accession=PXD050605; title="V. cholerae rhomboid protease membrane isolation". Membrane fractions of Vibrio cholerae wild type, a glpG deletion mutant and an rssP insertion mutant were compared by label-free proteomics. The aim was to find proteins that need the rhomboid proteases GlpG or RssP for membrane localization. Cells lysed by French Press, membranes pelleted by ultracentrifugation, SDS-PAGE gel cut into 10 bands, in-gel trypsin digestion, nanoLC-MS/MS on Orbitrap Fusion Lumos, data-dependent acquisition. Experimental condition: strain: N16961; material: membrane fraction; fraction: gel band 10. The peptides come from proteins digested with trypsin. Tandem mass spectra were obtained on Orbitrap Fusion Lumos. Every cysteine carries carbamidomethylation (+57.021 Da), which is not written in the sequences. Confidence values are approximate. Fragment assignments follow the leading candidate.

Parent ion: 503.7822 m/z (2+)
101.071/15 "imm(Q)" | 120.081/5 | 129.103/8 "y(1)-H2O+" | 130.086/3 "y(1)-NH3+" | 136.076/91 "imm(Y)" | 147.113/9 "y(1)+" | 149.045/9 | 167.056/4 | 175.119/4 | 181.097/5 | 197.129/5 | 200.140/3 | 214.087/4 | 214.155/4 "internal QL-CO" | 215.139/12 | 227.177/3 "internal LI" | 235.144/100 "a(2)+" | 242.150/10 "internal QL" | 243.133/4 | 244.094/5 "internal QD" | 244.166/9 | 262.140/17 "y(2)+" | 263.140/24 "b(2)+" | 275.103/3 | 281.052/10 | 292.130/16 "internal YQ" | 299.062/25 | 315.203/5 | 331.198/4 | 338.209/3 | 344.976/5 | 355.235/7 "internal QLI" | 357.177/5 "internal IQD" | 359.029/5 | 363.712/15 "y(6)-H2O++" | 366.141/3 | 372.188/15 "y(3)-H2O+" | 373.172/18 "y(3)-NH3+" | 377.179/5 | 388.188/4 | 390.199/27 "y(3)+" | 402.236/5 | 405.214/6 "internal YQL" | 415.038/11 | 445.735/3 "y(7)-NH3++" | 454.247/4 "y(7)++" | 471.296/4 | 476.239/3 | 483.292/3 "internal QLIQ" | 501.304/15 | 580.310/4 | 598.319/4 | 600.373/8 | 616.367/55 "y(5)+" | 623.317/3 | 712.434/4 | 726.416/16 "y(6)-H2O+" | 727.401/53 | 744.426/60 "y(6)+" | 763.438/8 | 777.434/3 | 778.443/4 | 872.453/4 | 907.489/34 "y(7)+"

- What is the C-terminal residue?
  Lysine, written K.

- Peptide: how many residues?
  The peptide has 8 residues.

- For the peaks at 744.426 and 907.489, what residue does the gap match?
  The separation is 163.063, consistent with tyrosine (Y) at residue mass 163.063.

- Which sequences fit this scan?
  VYQLIQDK - 0.99